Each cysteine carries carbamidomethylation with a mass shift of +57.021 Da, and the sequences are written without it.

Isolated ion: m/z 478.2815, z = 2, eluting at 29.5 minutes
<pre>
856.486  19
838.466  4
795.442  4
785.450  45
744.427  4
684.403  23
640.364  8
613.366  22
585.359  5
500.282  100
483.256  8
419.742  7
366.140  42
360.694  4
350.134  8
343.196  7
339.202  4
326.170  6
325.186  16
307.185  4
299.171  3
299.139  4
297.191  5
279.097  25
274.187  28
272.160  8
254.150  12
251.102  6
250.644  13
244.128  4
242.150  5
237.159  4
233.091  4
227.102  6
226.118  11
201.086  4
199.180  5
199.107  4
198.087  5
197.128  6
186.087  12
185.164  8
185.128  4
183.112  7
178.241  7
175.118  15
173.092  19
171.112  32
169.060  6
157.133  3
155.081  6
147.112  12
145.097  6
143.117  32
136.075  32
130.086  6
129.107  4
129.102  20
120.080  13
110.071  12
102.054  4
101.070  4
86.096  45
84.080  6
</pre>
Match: VATAIPEVR (prob. 99%)
PTMs: none
Calculated mass: 954.5498 Da
Mass error: -1.4 ppm
Bonds covered: 7 of 8
Source protein: Glutamine-dependent NAD(+) synthetase (nadE, A0A2D3LMP4)
Protein positions: 8-16
Peak labels:
<pre>
856.486  19 <y8>
838.466  4 <none>
795.442  4 <none>
785.450  45 <y7>
744.427  4 <none>
684.403  23 <y6>
640.364  8 <none>
613.366  22 <y5>
585.359  5 <none>
500.282  100 <y4>
483.256  8 <y4-NH3>
419.742  7 <y8-H2O 2+>
366.140  42 <none>
360.694  4 <none>
350.134  8 <none>
343.196  7 <b4>
339.202  4 <none>
326.170  6 <int PEV>
325.186  16 <b4-H2O>
307.185  4 <y5 2+>
299.171  3 <none>
299.139  4 <none>
297.191  5 <none>
279.097  25 <none>
274.187  28 <y2>
272.160  8 <b3>
254.150  12 <b3-H2O>
251.102  6 <none>
250.644  13 <y4 2+>
244.128  4 <int ATA>
242.150  5 <none>
237.159  4 <none>
233.091  4 <none>
227.102  6 <int PE>
226.118  11 <int ATA-H2O>
201.086  4 <none>
199.180  5 <none>
199.107  4 <int PE-CO>
198.087  5 <none>
197.128  6 <none>
186.087  12 <none>
185.164  8 <none>
185.128  4 <int AI>
183.112  7 <none>
178.241  7 <none>
175.118  15 <y1>
173.092  19 <int AT>
171.112  32 <b2>
169.060  6 <none>
157.133  3 <int AI-CO>
155.081  6 <int AT-H2O>
147.112  12 <none>
145.097  6 <int AT-CO>
143.117  32 <a2>
136.075  32 <none>
130.086  6 <none>
129.107  4 <none>
129.102  20 <none>
120.080  13 <none>
110.071  12 <none>
102.054  4 <E immonium>
101.070  4 <none>
86.096  45 <L/I immonium>
84.080  6 <none>
</pre>

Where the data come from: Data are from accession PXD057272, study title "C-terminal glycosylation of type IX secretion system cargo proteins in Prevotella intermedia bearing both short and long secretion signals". The specimen is from Prevotella intermedia ATCC 25611 = DSM 20706. Sample conditions: strain: ATCC 25611; medium: brain-heart infusion and tryptic soy broth with hemin, vitamin K and cysteine; time: 24 h growth. The proteins underwent trypsin digestion. Recorded on Orbitrap Fusion Lumos.